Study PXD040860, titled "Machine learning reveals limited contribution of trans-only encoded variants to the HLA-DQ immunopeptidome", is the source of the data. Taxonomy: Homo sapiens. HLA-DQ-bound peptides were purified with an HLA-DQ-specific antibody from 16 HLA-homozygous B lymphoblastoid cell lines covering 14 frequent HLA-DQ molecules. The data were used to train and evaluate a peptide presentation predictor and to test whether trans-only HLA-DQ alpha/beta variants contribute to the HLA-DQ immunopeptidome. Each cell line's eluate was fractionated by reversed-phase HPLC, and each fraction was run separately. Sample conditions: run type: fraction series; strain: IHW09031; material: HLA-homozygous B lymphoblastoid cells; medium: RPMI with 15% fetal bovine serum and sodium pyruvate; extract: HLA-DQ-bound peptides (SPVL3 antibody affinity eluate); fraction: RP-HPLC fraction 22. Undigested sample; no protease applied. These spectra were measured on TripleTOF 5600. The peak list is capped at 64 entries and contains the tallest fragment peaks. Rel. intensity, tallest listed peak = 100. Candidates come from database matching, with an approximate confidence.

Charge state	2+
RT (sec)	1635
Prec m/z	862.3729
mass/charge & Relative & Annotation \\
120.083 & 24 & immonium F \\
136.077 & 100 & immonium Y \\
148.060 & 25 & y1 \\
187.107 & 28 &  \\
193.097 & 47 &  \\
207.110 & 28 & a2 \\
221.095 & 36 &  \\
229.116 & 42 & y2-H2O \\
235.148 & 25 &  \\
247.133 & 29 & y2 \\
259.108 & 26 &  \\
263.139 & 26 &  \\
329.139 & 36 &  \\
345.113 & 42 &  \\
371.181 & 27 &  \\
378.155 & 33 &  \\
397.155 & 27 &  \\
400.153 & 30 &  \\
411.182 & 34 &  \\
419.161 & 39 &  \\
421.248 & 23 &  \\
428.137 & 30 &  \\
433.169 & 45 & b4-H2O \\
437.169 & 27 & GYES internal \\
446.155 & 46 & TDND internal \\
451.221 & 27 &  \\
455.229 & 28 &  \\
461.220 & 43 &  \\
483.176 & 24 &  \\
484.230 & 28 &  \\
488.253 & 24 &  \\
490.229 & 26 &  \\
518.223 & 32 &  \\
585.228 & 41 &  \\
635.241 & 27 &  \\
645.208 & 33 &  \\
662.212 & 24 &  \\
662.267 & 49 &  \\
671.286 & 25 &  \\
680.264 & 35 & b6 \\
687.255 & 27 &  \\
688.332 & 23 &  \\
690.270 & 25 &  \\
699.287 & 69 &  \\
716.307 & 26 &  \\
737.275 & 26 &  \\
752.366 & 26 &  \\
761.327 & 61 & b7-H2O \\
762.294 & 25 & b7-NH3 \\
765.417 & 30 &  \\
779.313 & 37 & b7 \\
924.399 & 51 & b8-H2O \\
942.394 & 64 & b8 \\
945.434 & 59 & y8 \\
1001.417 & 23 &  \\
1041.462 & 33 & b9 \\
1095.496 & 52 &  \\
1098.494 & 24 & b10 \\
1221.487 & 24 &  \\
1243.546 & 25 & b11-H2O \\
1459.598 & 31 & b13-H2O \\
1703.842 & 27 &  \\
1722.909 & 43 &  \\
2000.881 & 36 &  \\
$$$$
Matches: {"SFTDNDVYVGYESVE": "near certain"}
Modified residues: none
Formula: C76H106N16O30
Mass error: +3.0 ppm
Intensity explained: 37%
Cleavages seen: 7 of 14
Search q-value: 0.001
Species: Homo sapiens
Precursor neutral mass: 1722.731 Da